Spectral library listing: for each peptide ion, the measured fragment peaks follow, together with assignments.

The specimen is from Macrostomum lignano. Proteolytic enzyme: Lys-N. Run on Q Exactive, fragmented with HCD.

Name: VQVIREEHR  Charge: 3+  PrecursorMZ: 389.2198
101.0717 | 59 imm(Q) / 110.0719 | 318 imm(H) / 112.0875 | 115 imm(R-NH3) / 113.0715 | 65 / 115.0872 | 98 / 116.0711 | 82 / 117.1028 | 299 / 120.0813 | 56 /
129.1026 | 283 / 157.1086 | 56 y(1)-H2O / 158.0926 | 76 y(1)-NH3 / 175.1193 | 740 y(1) / 183.1131 | 87 / 185.1652 | 87 / 194.0816 | 82 / 200.1398 | 125 a(2) /
210.2747 | 63 / 211.1083 | 129 b(2)-NH3 / 228.1347 | 219 b(2) / 312.1783 | 520 y(2) / 350.1936 | 57 / 363.6866 | 58 y(5)++ / 420.2276 | 215 y(6)++ / 441.2206 | 70 y(3) /
461.2507 | 65 y(7)-NH3++ / 469.7628 | 1000 y(7)++ / 516.2737 | 62 / 516.7692 | 84 / 524.7873 | 123 y(8)-H2O++ / 525.2795 | 523 y(8)-NH3++ / 533.7924 | 893 y(8)++ / 570.2638 | 93 y(4) /
599.3522 | 62 / 627.3472 | 146 / 709.3386 | 93 y(5)-NH3 / 738.3787 | 74 / 755.4061 | 119 / 764.4064 | 89 / 822.4243 | 66 y(6)-NH3 / 892.4642 | 78
Match probability: 99%

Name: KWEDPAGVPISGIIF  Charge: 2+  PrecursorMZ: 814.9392
110.0719 | 157 / 120.0812 | 418 imm(F) / 129.1025 | 209 / 133.0611 | 159 / 136.0759 | 99 / 159.0919 | 96 imm(W) / 166.0865 | 156 y(1) / 178.0535 | 90 /
183.1495 | 465 internal PI-CO / 211.1446 | 336 internal PI / 233.1653 | 123 / 258.1452 | 244 internal ISG / 261.1600 | 87 y(2)-H2O / 263.1388 | 113 / 279.1707 | 487 y(2) / 280.1297 | 141 /
280.1642 | 93 internal PIS-H2O / 297.1925 | 99 / 298.1759 | 134 internal PIS / 325.1872 | 185 internal PAGV / 337.1873 | 191 / 355.1981 | 307 internal PISG / 371.2295 | 92 internal ISGI / 440.2153 | 96 /
440.2870 | 247 / 468.2824 | 324 internal PISGI / 490.7459 | 156 b(9)++ / 547.7911 | 100 / 559.2519 | 208 b(4) / 561.7873 | 123 / 581.3672 | 156 internal PISGII / 604.3331 | 149 /
618.3300 | 123 / 746.4463 | 128 y(7) / 784.3630 | 115 b(7) / 883.4324 | 1000 b(8) / 951.4962 | 91 / 1093.5659 | 102 b(10) / 1237.6227 | 479 b(12) / 1350.7061 | 264 b(13)
Match probability: 99%